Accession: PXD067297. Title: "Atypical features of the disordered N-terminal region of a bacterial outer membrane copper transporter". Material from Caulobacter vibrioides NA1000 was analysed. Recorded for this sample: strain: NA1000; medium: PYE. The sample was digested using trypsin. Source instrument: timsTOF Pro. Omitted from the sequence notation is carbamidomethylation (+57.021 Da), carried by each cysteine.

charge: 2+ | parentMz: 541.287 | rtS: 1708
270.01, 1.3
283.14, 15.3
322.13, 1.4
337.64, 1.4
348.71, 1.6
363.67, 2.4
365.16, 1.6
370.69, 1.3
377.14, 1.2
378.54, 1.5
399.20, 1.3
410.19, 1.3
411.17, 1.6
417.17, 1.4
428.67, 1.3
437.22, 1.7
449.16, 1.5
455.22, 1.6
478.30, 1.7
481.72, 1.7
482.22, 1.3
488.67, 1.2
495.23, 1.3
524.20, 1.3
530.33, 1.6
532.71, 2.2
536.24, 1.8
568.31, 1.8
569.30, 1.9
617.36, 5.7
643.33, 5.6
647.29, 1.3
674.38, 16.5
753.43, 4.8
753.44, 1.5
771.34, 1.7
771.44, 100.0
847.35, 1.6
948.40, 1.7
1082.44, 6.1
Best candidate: FYPGSGVGIGK
Confidence: good
Other candidates: none
Chemical formula: C51H76N12O14 | Calculated mass: 1080.5604 Da | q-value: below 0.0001 | Taxon: Caulobacter vibrioides | Measured neutral mass: 1080.559 Da
Interpreted peaks:
771.44 → y9
674.38 → y8
283.14 → a2
617.36 → y7
753.43 → y9-H2O
530.33 → y6